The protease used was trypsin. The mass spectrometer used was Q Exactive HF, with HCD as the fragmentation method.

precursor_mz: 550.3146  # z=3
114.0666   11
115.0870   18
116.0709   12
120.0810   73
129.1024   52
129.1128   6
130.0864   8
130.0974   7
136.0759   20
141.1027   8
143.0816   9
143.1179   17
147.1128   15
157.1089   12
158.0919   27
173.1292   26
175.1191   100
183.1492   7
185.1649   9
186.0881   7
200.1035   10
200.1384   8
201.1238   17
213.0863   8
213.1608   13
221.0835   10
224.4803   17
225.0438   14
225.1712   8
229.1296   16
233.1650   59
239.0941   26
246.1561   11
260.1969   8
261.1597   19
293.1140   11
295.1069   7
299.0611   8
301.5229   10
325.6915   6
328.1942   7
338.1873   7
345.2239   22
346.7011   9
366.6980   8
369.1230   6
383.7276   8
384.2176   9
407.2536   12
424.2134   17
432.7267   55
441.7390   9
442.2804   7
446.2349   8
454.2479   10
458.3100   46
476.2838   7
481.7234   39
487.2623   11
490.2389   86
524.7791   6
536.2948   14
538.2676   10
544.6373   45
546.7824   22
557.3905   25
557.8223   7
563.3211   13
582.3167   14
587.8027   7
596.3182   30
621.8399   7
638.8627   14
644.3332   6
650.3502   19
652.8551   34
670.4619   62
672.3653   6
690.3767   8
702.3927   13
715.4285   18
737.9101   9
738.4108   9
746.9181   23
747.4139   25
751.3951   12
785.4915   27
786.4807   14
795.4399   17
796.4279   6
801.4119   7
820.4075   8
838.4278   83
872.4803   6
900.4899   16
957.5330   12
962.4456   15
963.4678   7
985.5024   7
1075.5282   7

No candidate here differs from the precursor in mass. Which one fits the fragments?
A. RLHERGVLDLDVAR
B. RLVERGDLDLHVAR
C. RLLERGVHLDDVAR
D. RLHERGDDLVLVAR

RLHERGDDLVLVAR, listed as D.

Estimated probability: 99%
Interpreted peaks: 175.1191 [y1], 246.1561 [y2], 345.2239 [y3], 458.3100 [y4], 670.4619 [y6], 785.4915 [y7], 957.5330 [y9], 621.8399 [y11^2], 690.3767 [y12^2], 746.9181 [y13^2], 407.2536 [b3], 536.2948 [b4], 346.7011 [b5^2], 432.7267 [b7^2], 490.2389 [b8^2], 546.7824 [b9^2], 596.3182 [b10^2], 652.8551 [b11^2], 702.3927 [b12^2], 737.9101 [b13^2], 157.1089 [y1-18], 158.0919 [y1-17], 229.1296 [y2-17], 328.1942 [y3-17], 738.4108 [y13-17^2], 338.1873 [b5-17^2], 366.6980 [b6-17^2], 424.2134 [b7-17^2], 962.4456 [b8-17], 481.7234 [b8-17^2], 1075.5282 [b9-17], 538.2676 [b9-17^2], 587.8027 [b10-17^2], 129.1128 [a1], 544.6373 [parent-17^3], 185.1649 [int(LV-28)], 213.1608 [int(LV)], 747.4139 [y13^2+i]